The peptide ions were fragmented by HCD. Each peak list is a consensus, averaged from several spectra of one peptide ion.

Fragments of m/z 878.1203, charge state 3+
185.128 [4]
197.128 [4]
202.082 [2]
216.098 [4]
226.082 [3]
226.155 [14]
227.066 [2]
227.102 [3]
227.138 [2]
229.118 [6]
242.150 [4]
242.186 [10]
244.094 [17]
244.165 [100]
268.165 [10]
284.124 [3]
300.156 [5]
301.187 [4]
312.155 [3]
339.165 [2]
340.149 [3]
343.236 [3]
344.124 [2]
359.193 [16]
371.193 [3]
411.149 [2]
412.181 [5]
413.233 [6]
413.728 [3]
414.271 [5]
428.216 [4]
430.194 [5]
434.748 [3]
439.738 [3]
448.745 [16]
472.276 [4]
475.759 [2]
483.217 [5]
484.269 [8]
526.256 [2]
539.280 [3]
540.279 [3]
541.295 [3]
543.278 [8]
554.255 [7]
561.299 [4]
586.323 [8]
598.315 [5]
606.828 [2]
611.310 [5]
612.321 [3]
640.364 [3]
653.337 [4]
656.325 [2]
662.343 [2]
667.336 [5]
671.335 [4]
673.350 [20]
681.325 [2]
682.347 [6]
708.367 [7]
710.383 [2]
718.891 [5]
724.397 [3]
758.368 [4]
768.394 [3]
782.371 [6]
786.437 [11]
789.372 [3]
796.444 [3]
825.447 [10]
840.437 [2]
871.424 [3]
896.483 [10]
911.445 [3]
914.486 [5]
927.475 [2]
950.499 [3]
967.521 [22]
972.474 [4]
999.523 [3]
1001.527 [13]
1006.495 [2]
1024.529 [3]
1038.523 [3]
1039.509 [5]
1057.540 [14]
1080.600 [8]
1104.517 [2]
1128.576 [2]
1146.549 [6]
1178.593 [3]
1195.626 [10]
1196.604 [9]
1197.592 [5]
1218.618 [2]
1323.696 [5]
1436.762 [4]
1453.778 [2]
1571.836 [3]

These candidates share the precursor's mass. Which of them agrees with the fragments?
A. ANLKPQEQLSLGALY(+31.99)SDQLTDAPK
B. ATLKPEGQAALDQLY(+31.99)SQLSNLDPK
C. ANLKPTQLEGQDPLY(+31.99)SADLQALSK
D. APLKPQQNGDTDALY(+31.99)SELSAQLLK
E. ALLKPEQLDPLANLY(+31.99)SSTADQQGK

Answer: B

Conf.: confident, 99%
Fragment annotation:
244.17,y2
359.19,y3
472.28,y4
586.32,y5
673.35,y6
786.44,y7
914.49,y8
1001.53,y9
414.27,b4
640.36,b6
825.45,b8
413.23,b8^2
896.48,b9
448.75,b9^2
967.52,b10
484.27,b10^2
1080.60,b11
1195.63,b12
598.32,b12^2
1323.70,b13
662.34,b13^2
1436.76,b14
718.89,b14^2
226.16,y2-H2O
227.14,y2-NH3
656.33,y6-NH3
268.17,b3-H2O
439.74,b9-H2O^2
950.50,b10-NH3
475.76,b10-NH3^2
1178.59,b12-NH3
653.34,b13-H2O^2
710.38,b14-NH3^2
1128.58,b21-H2O^2
185.13,int AL
202.08,int SN
216.10,int SQ
227.10,int PE
229.12,int LD
242.15,int QL
242.19,int LK
244.09,int DQ
284.12,int PEG
300.16,int ALD
343.24,int TLK
371.19,int AALD
411.15,int Y(+31.99)SQ
412.18,int PEGQ
428.22,int ALDQ
430.19,int SNLD
483.22,int PEGQA
554.26,int PEGQAA
413.73,b8^2 M+1